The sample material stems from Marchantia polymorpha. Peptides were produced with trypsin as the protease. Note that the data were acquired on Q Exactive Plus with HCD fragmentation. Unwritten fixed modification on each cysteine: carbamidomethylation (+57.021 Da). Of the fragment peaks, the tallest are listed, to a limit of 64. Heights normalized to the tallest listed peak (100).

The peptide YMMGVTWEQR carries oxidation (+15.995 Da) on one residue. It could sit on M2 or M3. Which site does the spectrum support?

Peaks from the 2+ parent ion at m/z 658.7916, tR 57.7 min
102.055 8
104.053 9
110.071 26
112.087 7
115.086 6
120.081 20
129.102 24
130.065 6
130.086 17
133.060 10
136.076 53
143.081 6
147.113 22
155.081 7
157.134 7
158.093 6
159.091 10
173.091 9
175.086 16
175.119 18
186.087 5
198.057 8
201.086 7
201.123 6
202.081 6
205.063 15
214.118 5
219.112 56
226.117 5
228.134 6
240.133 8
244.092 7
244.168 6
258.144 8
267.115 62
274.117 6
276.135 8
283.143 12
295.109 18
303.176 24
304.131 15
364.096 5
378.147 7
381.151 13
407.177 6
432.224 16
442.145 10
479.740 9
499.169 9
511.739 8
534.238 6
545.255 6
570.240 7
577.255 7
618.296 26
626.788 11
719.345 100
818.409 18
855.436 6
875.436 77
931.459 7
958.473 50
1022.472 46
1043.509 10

The modification is assigned to M3: YMM(ox)GVTWEQR. Agreement with b2 at 295.109, y8^2 at 511.739 and y8 at 1022.472 is found for M3 but not for M2.

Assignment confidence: 99%
Marked peaks: imm. E (102.055) | imm. M (104.053) | imm. R-17 (112.087) | imm. Y (136.076) | y1-17 (158.093) | imm. W (159.091) | y1 (175.119) | internal VT (201.123) | internal M(ox)G (205.063) | internal GVT-18 (240.133) | internal GVT (258.144) | a2 (267.115) | b2 (295.109) | y2 (303.176) | internal M(ox)GV (304.131) | b3-64 (378.147) | y3 (432.224) | b3 (442.145) | y8-64^2 (479.740) | b4 (499.169) | y8^2 (511.739) | b5-64 (534.238) | y9^2 (577.255) | y4 (618.296) | precursor-64^2 (626.788) | y5 (719.345) | y6 (818.409) | y7 (875.436) | y8-64 (958.473) | y8 (1022.472)